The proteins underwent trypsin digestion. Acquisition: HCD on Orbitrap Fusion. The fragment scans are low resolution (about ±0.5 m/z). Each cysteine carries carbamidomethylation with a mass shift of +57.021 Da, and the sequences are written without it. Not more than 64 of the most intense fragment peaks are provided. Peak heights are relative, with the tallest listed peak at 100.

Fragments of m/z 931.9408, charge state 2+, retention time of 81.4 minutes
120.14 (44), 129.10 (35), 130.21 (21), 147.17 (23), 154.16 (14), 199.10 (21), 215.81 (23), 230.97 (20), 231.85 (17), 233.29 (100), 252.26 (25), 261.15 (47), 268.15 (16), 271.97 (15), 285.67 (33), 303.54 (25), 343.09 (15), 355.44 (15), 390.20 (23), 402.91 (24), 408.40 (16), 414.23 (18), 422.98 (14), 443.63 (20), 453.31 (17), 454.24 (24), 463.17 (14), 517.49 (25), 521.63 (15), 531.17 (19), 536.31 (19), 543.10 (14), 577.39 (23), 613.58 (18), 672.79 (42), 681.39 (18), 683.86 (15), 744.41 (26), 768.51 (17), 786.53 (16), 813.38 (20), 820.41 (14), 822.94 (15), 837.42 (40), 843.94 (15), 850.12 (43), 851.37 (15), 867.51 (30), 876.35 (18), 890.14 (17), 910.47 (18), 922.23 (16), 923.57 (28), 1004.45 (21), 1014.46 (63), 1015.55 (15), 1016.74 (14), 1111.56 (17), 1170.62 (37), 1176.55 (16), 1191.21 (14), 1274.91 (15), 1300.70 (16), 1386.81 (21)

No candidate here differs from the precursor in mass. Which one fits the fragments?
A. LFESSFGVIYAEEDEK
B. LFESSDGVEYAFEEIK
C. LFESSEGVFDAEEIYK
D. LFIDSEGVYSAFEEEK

C fits best.

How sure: 99%
Peak labels: 120.14 imm(F) | 129.10 y1-H2O | 147.17 y1 | 233.29 a2 | 261.15 b2 | 390.20 b3 | 536.31 a5 | 681.39 y5 | 867.51 y7 | 1014.46 y8 | 1015.55 y8 iso1 | 1111.56 b10 | 1170.62 y10 | 1386.81 y12